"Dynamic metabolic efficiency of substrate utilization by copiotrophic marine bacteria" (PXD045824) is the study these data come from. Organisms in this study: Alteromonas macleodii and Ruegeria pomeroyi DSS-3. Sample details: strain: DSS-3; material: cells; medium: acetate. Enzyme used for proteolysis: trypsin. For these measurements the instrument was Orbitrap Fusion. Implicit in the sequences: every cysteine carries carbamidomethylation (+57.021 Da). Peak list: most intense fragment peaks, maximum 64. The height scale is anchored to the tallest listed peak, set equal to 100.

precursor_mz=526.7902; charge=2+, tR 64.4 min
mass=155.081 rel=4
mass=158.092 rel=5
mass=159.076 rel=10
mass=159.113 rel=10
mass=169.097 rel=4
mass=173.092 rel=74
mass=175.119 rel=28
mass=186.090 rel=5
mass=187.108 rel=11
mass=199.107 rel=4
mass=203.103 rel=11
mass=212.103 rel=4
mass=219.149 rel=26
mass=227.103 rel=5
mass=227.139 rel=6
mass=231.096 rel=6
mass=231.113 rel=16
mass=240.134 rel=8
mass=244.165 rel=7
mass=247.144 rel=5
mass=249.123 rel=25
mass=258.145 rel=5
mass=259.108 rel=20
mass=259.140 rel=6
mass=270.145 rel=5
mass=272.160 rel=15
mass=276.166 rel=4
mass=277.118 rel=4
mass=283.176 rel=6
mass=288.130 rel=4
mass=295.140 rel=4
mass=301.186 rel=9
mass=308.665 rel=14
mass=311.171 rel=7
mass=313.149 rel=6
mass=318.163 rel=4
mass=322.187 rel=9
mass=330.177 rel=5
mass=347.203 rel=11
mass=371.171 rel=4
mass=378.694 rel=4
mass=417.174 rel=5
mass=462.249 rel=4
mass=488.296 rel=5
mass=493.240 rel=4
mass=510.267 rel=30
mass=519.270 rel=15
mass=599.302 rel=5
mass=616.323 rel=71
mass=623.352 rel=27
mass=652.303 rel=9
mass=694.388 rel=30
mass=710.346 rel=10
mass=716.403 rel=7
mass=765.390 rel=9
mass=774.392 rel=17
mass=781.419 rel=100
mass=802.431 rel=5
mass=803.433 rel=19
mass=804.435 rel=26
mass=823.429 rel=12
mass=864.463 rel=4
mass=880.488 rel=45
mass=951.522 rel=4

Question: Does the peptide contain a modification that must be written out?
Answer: No, nothing to report.

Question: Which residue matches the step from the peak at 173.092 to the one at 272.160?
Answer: It works out to 99.068, which fits valine (V) (residue mass 99.068).

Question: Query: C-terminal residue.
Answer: That is arginine (R).

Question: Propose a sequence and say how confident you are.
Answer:
- TAVSALYATR, probability 0.99

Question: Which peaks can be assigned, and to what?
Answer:
m/z 155.081: b2-H2O
m/z 158.092: y1-NH3
m/z 159.076: int. SA
m/z 159.113: int. VS-CO
m/z 169.097: int. VS-H2O
m/z 173.092: b2
m/z 175.119: y1
m/z 187.108: int. VS
m/z 240.134: int. AVS-H2O
m/z 244.165: a3
m/z 258.145: int. AVS
m/z 259.140: y2-NH3
m/z 272.160: b3
m/z 276.166: y2
m/z 330.177: y3-NH3
m/z 347.203: y3
m/z 493.240: y4-NH3
m/z 510.267: y4
m/z 623.352: y5
m/z 694.388: y6
m/z 781.419: y7
m/z 880.488: y8
m/z 951.522: y9
Apparently also in the isolation window: EFGTPGGVMR (2+), giving b2 277.118, y4 462.249, y5 519.270, y6 616.323, y8 774.392